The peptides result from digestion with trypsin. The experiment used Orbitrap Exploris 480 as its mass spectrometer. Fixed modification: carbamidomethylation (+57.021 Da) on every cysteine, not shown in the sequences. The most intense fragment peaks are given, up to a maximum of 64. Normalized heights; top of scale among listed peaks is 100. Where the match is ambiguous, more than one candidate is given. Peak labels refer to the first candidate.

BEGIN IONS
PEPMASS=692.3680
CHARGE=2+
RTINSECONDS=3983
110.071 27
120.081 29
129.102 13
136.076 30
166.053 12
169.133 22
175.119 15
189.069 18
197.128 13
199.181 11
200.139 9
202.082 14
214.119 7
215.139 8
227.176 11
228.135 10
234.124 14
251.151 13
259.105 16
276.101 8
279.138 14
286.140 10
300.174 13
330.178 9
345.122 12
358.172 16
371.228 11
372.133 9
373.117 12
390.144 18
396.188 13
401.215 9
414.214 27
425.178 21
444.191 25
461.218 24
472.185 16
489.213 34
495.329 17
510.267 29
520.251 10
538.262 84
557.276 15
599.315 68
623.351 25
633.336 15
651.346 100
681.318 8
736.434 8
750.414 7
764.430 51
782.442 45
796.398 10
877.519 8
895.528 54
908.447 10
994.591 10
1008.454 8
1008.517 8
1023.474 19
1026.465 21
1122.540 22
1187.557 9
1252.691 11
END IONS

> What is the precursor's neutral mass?
1382.721 Da [(m/z − 1.00728) × 2].

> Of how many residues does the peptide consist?
Peptide length = 13 residues.

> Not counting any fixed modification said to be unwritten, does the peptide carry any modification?
Modifications to report: none.

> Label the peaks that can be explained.
y(4) = 495.33 | y(7) = 782.44 | y(8) = 895.53 | y(9) = 994.59 | y(12) = 1252.69 | b(2) = 189.07 | b(3) = 276.10 | b(4) = 390.14 | b(5) = 489.21 | b(10) = 1026.47 | y(2)-H2O = 227.18 | y(7)-H2O = 764.43 | y(8)-H2O = 877.52 | b(4)-H2O = 372.13 | b(4)-NH3 = 373.12 | b(5)-NH3 = 472.19 | b(10)-H2O = 1008.45 | a(5) = 461.22 | int GSN = 259.11 | int GSNV = 358.17 | int VIGT = 371.23 | int GTEH = 425.18 | Imm-H = 110.07

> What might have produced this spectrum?
MGSNVIGTEHLLL [0.99]

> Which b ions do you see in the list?
b2, b3, b4, b5 and b10.

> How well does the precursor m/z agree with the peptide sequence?
The m/z should be 692.3687 in theory, so the error is -1.0 ppm.

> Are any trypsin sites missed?
No missed sites.

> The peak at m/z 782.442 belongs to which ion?
Peak m/z 782.442 -> y(7): the last 7 residues (GTEHLLL), charge 1+.